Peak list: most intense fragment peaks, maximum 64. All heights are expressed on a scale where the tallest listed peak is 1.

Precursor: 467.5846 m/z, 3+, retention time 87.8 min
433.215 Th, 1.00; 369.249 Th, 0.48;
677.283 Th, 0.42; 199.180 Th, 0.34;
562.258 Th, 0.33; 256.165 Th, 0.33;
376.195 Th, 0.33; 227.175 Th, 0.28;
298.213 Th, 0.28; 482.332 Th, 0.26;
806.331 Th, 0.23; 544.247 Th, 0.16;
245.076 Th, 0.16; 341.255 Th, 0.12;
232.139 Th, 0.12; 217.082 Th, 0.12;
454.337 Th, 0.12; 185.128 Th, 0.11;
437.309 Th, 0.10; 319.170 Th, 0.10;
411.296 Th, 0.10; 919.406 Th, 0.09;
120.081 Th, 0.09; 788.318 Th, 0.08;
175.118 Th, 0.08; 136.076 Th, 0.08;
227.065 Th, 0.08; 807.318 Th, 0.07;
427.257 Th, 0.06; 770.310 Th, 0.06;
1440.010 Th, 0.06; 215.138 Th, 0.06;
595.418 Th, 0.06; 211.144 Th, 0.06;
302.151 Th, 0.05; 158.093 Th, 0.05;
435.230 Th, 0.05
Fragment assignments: 175.118 [y1 +R]; 232.139 [y2 +G]; 319.170 [y3 +S]; 376.195 [y4 +G]; 433.215 [y5 +G]; 562.258 [y6 +E]; 677.283 [y7 +D]; 806.331 [y8 +E]; 919.406 [y9 +L]; 227.175 [b2 +LL]; 298.213 [b3 +A]; 369.249 [b4 +A]; 482.332 [b5 +L]; 595.418 [b6 +L]; 158.093 [y1-NH3]; 302.151 [y3-NH3]; 544.247 [y6-H2O]; 788.318 [y8-H2O]; 199.180 [a2]; 341.255 [a4]; 454.337 [a5]; 185.128 [LA internal]; 217.082 [ED-CO internal]; 227.065 [ED-H2O internal]; 245.076 [ED internal]; 256.165 [LAA internal]; 427.257 [ALLE internal]
Call: LLAALLEDEGGSGR (confidence 99%)
Elemental formula: C59H101N17O22
Calculated mass: 1399.7307 Da
Precursor mass error: +0.9 ppm
Share of listed intensity explained: 89%
Source protein: Talin-1 (TLN1, Q9Y490)
Residues whose order the peaks leave open: none

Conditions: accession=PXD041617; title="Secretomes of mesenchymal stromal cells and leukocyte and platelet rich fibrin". Source species: Homo sapiens. The study compares the secreted proteome of human bone marrow mesenchymal stromal cells with that of leukocyte- and platelet-rich fibrin, an established growth-factor therapy, in the context of wound healing and regeneration. Conditioned media from three donors per group were analysed by label-free quantitative proteomics, with an additional pooled sample per group. Recorded for this sample: material: L-PRF conditioned medium; extract: conditioned medium, 3 kDa ultrafiltration. Protease for the digest: trypsin. Spectra from LTQ Orbitrap Elite, fragmentation method HCD.